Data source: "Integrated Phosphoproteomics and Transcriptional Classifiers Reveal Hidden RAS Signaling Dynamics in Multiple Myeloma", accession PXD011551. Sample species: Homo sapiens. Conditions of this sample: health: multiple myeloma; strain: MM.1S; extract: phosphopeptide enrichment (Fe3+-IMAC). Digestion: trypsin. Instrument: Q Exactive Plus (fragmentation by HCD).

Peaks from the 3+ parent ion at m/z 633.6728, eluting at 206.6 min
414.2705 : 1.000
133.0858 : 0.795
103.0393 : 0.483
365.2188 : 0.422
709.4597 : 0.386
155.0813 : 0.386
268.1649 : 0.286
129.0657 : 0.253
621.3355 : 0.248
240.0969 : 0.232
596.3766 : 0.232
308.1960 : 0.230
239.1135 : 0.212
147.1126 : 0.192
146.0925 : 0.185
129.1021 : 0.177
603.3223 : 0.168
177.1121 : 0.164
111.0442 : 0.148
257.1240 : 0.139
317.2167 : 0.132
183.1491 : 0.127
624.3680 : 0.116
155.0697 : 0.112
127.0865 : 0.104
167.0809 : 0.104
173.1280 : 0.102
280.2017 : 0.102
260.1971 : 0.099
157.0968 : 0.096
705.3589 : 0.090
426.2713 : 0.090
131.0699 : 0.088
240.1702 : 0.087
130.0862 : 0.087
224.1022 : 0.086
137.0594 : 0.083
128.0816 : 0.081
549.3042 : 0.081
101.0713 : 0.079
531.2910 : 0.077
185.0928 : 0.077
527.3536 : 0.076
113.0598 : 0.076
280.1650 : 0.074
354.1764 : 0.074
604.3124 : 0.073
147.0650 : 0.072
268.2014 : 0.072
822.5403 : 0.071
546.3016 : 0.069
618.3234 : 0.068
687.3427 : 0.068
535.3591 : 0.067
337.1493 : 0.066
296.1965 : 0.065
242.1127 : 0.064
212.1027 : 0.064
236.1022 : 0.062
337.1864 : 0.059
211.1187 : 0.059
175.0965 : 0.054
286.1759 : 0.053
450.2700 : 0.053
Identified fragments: [(147.1126, "y1"), (260.1971, "y2"), (317.2167, "y3"), (414.2705, "y4"), (527.3536, "y5"), (257.1240, "b2"), (354.1764, "b3"), (621.3355, "b6"), (129.1021, "y1-H2O"), (130.0862, "y1-NH3"), (596.3766, "y6-H3PO4"), (709.4597, "y7-H3PO4"), (822.5403, "y8-H3PO4"), (239.1135, "b2-H2O"), (240.0969, "b2-NH3"), (337.1493, "b3-NH3"), (546.3016, "b5-H2O"), (603.3223, "b6-H2O"), (604.3124, "b6-NH3"), (101.0713, "a1"), (224.1022, "internal GPS-H2O"), (242.1127, "internal GPS"), (268.1649, "internal PLG"), (308.1960, "internal PPL"), (365.2188, "internal PPLG"), (549.3042, "internal PPLGPS")]
Best candidate: QQPPLGPSSSLLS(ph)LPGLK
Confidence in the match: fairly high
Matched intensity: 50%
From protein: TBC1 domain family member 10B (TBC1D10B, Q4KMP7)
Measured neutral mass: 1897.997 Da
Residues whose order the peaks leave open: P4-G6, P7-S13